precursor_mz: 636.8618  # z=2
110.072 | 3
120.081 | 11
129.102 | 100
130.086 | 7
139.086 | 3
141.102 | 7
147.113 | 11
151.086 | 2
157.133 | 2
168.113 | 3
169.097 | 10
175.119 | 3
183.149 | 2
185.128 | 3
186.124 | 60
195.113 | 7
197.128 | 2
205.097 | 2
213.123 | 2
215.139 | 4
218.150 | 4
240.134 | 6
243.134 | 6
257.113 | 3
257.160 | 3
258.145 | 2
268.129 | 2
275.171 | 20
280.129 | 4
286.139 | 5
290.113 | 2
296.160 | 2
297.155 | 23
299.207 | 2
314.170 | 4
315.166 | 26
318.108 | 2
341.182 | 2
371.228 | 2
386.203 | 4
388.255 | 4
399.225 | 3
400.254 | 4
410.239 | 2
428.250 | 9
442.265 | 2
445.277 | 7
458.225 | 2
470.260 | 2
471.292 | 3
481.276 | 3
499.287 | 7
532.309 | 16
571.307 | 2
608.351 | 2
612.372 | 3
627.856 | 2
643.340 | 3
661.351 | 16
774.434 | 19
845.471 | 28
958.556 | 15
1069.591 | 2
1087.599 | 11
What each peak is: 147.11 -> y1 +K, 218.15 -> y2 +A, 275.17 -> y3 +G, 388.26 -> y4 +I, 445.28 -> y5 +G, 532.31 -> y6 +S, 661.35 -> y7 +E, 774.43 -> y8 +L, 845.47 -> y9 +A, 958.56 -> y10 +L, 1087.60 -> y11 +E, 608.35 -> y12++ +K, 186.12 -> b2 +GK, 315.17 -> b3 +E, 428.25 -> b4 +L, 499.29 -> b5 +A, 612.37 -> b6 +L, 129.10 -> y1-H2O, 130.09 -> y1-NH3, 257.16 -> y3-H2O, 258.15 -> y3-NH3, 371.23 -> y4-NH3, 643.34 -> y7-H2O, 1069.59 -> y11-H2O, 168.11 -> b2-H2O, 169.10 -> b2-NH3, 297.16 -> b3-H2O, 410.24 -> b4-H2O, 481.28 -> b5-H2O, 400.25 -> a4, 471.29 -> a5, 627.86 -> p-H2O++, 157.13 -> int. LA-CO, 185.13 -> int. LA, 215.14 -> int. EL-CO, 243.13 -> int. EL, 296.16 -> int. ELA-H2O, 314.17 -> int. ELA, 442.27 -> int. KELA
Assignment: GKELALESGIGAK - high
PTMs: none | Chemical formula: C55H97N15O19 | Precursor error: +0.4 ppm | Explained intensity: 84% | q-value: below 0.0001 | Species: Aliivibrio salmonicida | Observed mass: 1271.709 Da

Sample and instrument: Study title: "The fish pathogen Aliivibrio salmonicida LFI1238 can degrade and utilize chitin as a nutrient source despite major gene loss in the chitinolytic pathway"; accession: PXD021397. Source species: Aliivibrio salmonicida LFI1238. Experimental condition: strain: LFI1238; medium: minimal medium with 1% beta-chitin as sole carbon source; time: mid-exponential phase. The protein sample was treated with trypsin for digestion. The spectra come from Q Exactive, and fragmentation was by HCD.